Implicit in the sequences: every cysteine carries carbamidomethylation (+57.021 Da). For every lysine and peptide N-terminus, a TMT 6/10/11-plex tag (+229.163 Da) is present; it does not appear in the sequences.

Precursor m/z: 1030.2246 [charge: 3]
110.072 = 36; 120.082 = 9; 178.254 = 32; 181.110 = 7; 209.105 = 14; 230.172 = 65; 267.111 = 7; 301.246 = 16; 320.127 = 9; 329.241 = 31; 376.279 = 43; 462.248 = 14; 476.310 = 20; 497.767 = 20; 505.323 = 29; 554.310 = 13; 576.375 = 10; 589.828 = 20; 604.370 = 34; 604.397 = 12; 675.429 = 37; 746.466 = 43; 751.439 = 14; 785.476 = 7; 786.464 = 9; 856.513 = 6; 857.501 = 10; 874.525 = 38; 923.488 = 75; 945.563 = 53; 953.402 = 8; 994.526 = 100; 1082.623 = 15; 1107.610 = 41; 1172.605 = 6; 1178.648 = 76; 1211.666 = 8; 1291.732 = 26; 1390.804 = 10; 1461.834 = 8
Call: VFQFGDAIAIVAADTEEHAQAAVEK
ID confidence: 0.99
Mass error: +7.7 ppm
Matched intensity: 88%
Bonds covered: 20 of 24
Observed mass: 3087.652 Da
Order not shown by the fragments: G5-D6, A13-E16
Explained peaks: 110.072 immonium H; 120.082 immonium F; 181.110 int(HA-CO); 209.105 int(HA); 230.172 whole tag; 267.111 int(EH); 301.246 a1; 320.127 int(FGD); 329.241 b1; 376.279 y1; 476.310 b2; 505.323 y2; 576.375 a3; 604.370 b3; 604.397 y3; 675.429 y4; 746.466 y5; 751.439 b4; 856.513 y6-H2O; 857.501 y6-NH3; 874.525 y6; 923.488 b6; 945.563 y7; 994.526 b7; 1082.623 y8; 1107.610 b8; 1178.648 b9; 1211.666 y9; 1291.732 b10; 1390.804 b11; 1461.834 b12

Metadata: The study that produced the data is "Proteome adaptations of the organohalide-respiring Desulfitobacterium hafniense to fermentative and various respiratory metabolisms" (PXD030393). Origin (species): Desulfitobacterium hafniense DCB-2. Recorded for this sample: strain: DCB-2; material: cells; extract: OFF-Gel peptide fraction; fraction: 01. For digestion, trypsin was used. The measurements used Orbitrap Fusion Lumos as the mass spectrometer and HCD for fragmentation.